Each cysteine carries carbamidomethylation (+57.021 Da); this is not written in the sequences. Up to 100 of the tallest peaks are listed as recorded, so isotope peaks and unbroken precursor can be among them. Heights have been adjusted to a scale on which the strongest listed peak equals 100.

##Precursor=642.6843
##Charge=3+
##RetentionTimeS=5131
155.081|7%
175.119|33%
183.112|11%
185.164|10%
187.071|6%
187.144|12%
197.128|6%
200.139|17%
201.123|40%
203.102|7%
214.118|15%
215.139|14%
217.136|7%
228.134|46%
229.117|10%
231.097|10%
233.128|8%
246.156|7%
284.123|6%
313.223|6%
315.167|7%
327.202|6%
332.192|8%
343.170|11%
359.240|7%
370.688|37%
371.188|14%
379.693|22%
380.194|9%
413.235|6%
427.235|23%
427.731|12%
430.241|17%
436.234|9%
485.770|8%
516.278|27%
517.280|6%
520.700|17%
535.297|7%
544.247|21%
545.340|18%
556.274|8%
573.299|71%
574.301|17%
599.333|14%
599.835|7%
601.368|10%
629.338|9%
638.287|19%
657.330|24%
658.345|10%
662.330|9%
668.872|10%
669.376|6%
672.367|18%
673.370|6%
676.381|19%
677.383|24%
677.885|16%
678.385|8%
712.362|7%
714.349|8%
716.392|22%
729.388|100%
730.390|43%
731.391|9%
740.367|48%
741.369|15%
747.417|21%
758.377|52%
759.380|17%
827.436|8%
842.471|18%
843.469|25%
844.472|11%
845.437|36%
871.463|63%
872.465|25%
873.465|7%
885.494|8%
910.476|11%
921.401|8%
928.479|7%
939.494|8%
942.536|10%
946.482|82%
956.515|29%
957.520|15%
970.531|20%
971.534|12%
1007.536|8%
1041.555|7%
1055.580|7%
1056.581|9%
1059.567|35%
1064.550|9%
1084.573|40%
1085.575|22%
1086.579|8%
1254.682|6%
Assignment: RADGSGITLVNIGVGPSNAK
Posterior probability: 99%
Chemical formula: C81H140N26O28 | Theoretical neutral mass: 1925.0330 Da | Share of listed intensity explained: 67% | Bonds covered: 12 of 19 | Protein's organism: Ruegeria pomeroyi
Peak labels: y3 (332.192), y5 (516.278), y6 (573.299), y7 (672.367), y8 (729.388), y9 (842.471), y10 (956.515), y11 (1055.580), b3 (343.170), b6 (544.247), b7 (657.330), b8 (758.377), b8 2+ (379.693), b9 (871.463), b9 2+ (436.234), b10 (970.531), b10 2+ (485.770), b11 (1084.573), b12 2+ (599.333), b13 (1254.682), b14 2+ (677.383), y2-H2O (200.139), y2-NH3 (201.123), y3-NH3 (315.167), y6-NH3 (556.274), y8-NH3 (712.362), y10-NH3 (939.494), b8-H2O (740.367), b8-H2O 2+ (370.688), a7 (629.338), a9 (843.469), a10 (942.536), a11 (1056.581), internal GP (155.081), internal AD (187.071), internal IT-CO (187.144), internal IT-H2O (197.128), internal VN (214.118), internal IT (215.139), internal NI (228.134), internal LVN (327.202), b8-H2O 2+ isotope (371.188), b8 2+ isotope (380.194), y5 isotope (517.280), y6 isotope (574.301), b12 2+ isotope (599.835), y7 isotope (673.370), b14 2+ isotope (677.885), b14 2+ 2nd isotope (678.385), y8 isotope (730.390), y8 2nd isotope (731.391), b8-H2O isotope (741.369), b8 isotope (759.380), a9 isotope (844.472), b9 isotope (872.465), b9 2nd isotope (873.465), y10 isotope (957.520), b10 isotope (971.534), b11 isotope (1085.575), b11 2nd isotope (1086.579)
Apparently also in the isolation window: GHGLSDAPEGPYAMGTLVR (3+), giving y1 (175.119), y5 (545.340), b7 (638.287), y6 (676.381), y7 (747.417), y8 (910.476), b10 (921.401), y9 (1007.536), y10 (1064.550)

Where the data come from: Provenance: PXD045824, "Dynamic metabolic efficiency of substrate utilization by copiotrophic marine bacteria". Species in the dataset: Alteromonas macleodii and Ruegeria pomeroyi DSS-3. Experimental condition: strain: DSS-3; material: cells; medium: acetate. Proteins were digested with trypsin. The instrument was Orbitrap Fusion.